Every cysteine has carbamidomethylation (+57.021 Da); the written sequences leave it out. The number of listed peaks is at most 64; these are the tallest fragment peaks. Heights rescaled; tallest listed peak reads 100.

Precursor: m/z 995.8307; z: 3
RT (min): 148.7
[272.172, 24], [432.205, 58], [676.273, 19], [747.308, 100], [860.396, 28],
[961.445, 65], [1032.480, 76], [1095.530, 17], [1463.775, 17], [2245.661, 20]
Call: SFGLGHVDPANILAAFTELATIAEDCPR
Probability: 90%
Other contenders: none
PTMs: only the fixed ones
Calculated monoisotopic mass: 2984.4702 Da
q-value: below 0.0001
Neutral mass: 2984.470 Da
Stretches of unproven order: S1-N11, I12-A15, F16-L19, E24-D25, P27-R28
Peaks accounted for: y2 = 272.17; y3 = 432.21; y5 = 676.27; y6 = 747.31; y7 = 860.40; y8 = 961.45; y9 = 1032.48; b11 = 1095.53; b15 = 1463.78

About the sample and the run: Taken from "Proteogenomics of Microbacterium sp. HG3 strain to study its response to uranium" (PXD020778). The biological material was derived from Microbacterium sp. Sample details: strain: HG3. For digestion, trypsin was used. The instrument in this experiment was Q Exactive HF.